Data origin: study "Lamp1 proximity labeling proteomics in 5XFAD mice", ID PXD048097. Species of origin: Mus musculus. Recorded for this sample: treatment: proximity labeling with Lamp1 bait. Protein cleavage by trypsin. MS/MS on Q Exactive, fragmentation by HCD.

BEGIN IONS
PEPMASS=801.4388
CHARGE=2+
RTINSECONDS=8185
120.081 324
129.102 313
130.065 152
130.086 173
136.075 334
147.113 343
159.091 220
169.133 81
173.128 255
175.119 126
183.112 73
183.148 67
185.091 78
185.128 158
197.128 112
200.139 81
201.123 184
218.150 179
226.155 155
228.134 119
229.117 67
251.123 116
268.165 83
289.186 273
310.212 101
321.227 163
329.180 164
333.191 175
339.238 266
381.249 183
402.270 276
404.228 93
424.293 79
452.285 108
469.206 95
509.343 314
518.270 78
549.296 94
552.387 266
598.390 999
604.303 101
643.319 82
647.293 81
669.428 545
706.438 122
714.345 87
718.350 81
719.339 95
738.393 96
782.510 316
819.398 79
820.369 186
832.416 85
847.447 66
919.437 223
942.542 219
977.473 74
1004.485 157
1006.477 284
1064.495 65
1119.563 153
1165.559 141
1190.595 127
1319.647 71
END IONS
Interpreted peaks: y1-H2O 129.102 | y1-NH3 130.086 | y1 147.113 | internal-PV-CO 169.133 | internal-IA 185.128 | internal-PV 197.128 | y2-H2O 200.139 | y2-NH3 201.123 | y2 218.150 | b2 226.155 | internal-PIG 268.165 | y3 289.186 | internal-PVL 310.212 | b3-H2O 321.227 | b3 339.238 | internal-PIGL 381.249 | y4 402.270 | internal-PVLAA 452.285 | b5 509.343 | y6 598.390 | y7 669.428 | y8 782.510 | b7 820.369 | y9 942.542 | b9 1004.485
Candidate: KPIGLC(+47.98)C(+57.02)IAPVLAAK, 90%
Monoisotopic mass: 1600.8681 Da
Explained intensity: 54%
Bonds covered: 11 of 14
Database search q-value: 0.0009
Protein's organism: Mus musculus
Observed mass: 1600.863 Da
Residues the ladder does not order: K1-P2, G4-L5, P10-V11